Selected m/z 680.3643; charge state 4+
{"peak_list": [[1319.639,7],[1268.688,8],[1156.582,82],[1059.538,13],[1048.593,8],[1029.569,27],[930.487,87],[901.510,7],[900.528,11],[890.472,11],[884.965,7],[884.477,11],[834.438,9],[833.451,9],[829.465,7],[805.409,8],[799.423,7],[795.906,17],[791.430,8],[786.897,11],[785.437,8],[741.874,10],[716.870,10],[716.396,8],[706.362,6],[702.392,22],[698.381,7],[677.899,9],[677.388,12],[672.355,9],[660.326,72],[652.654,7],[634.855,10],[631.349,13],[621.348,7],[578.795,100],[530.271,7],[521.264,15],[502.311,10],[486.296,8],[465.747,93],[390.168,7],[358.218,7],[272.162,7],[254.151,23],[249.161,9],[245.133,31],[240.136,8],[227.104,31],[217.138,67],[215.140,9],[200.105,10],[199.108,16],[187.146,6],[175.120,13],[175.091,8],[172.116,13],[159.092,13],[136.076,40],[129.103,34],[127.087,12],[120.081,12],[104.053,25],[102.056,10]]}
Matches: {"MLLEKTIAEVGTLYPEPMAEAQKR": "confident"}
Mods: none; Molecular formula: C120H200N30O37S2; Explained intensity: 76%; Bonds covered: 14 of 23; Neutral mass: 2717.428 Da; Residues whose order the peaks leave open: M1-L2, E4-A8, G11-T12, P17-M18, A21-K23
Assignments:
175.120  y_1
502.311  y_4
631.349  y_5
702.392  y_6
930.487  y_8
465.747  y_8^2+
1059.538  y_9
530.271  y_9^2+
1156.582  y_10
578.795  y_10^2+
1319.639  y_11
660.326  y_11^2+
716.870  y_12^2+
795.906  y_14^2+
245.133  b_2
358.218  b_3
900.528  b_8
1029.569  b_9
521.264  y_9-H2O^2+
786.897  y_14-H2O^2+
1268.688  b_12-H2O
634.855  b_12-H2O^2+
217.138  a_2
187.146  TI-CO internal
199.108  PE-CO internal
200.105  AQ internal
215.140  TI internal
227.104  PE internal
254.151  GTL-H2O internal
272.162  GTL internal
390.168  YPE internal
102.056  imm(E)
104.053  imm(M)
136.076  imm(Y)

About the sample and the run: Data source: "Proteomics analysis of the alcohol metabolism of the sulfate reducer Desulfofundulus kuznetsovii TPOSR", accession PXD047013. Source species: Desulfofundulus sp. TPOSR. Recorded for this sample: strain: TPOSR (DSM 110707); genome: GCF_011393055.1; material: cells; treatment: lactate (20 mM) as electron donor; time: mid-exponential phase. Enzyme used for proteolysis: trypsin. Data were collected with HCD fragmentation on Orbitrap Exploris 480.